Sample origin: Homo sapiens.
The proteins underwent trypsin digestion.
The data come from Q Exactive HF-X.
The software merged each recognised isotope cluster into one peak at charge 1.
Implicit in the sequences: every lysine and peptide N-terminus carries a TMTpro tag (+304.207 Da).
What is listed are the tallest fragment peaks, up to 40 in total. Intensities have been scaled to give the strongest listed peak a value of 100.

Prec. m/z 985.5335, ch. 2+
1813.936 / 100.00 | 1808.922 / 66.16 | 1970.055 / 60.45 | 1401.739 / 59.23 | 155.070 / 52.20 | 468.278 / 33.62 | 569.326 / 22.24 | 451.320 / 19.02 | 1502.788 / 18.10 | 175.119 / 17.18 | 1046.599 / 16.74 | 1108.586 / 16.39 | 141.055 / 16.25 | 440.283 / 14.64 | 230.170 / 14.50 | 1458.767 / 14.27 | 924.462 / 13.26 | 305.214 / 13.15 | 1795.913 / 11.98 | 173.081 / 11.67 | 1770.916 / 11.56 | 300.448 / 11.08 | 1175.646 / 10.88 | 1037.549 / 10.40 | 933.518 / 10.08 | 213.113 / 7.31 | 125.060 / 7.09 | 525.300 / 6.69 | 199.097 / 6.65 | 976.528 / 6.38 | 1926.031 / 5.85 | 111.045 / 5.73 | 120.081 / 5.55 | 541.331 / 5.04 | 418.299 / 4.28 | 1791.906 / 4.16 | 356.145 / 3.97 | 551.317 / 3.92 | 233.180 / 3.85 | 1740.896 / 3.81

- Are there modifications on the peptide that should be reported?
  No, nothing to report.

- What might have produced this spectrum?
  YTPEEIAMATVTALR
Certainty: 99%

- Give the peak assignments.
  * 175.119 = y1
* 305.214 = whole tag
* 356.145 = internal PEE
* 440.283 = a1
* 468.278 = b1
* 541.331 = a2
* 551.317 = b2-H2O
* 569.326 = b2
* 924.462 = b5
* 933.518 = y9
* 976.528 = prec-H2O 2+
* 1037.549 = b6
* 1046.599 = y10
* 1108.586 = b7
* 1175.646 = y11
* 1401.739 = y13
* 1502.788 = y14
* 1970.055 = prec

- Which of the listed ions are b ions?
  b1, b2, b5, b6 and b7.

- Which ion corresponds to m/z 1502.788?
  m/z: 1502.788 | Ion: y14 | Description: the last 14 residues (TPEEIAMATVTALR), charge 1+